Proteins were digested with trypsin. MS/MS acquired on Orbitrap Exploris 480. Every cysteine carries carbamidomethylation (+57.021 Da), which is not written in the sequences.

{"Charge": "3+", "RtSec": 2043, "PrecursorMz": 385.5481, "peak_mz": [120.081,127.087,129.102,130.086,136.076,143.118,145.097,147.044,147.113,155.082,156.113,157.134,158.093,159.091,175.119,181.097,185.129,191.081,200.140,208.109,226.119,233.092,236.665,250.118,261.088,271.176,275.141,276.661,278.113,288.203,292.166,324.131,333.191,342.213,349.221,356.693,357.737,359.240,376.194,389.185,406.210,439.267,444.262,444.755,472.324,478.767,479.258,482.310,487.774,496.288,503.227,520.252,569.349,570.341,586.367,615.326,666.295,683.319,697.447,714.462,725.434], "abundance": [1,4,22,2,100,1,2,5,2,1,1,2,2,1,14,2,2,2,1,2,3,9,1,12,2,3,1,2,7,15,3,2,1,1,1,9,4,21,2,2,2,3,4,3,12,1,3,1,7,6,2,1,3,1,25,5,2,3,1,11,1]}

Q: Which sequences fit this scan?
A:
  YNYKNLALR	high, 99%

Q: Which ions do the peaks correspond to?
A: 136.076 (Y immonium), 586.367 (y(5)), 359.240 (y(3)), 288.203 (y(2)), 175.119 (y(1)), 472.324 (y(4)), 250.118 (a(2)), 714.462 (y(6)), 487.774 (y(8)-NH3++), 278.113 (b(2)), 496.288 (y(8)++), 357.737 (y(6)++), 683.319 (b(5)), 292.166 (int(YK)), 439.267 (y(7)++), 271.176 (y(2)-NH3), 261.088 (b(2)-NH3), 666.295 (b(5)-NH3), 158.093 (y(1)-NH3), 185.129 (int(LA)), 406.210 (int(NYK)), 157.134 (int(LA-CO)), 342.213 (y(3)-NH3), 349.221 (y(6)-NH3++), 520.252 (int(NYKN)), 236.665 (y(4)++)

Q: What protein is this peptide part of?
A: Fucose binding lectin (B5AXH0), residues 19 to 27.

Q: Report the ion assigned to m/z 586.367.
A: m/z 586.367 represents y(5), namely the last 5 residues (NLALR), charge 1+.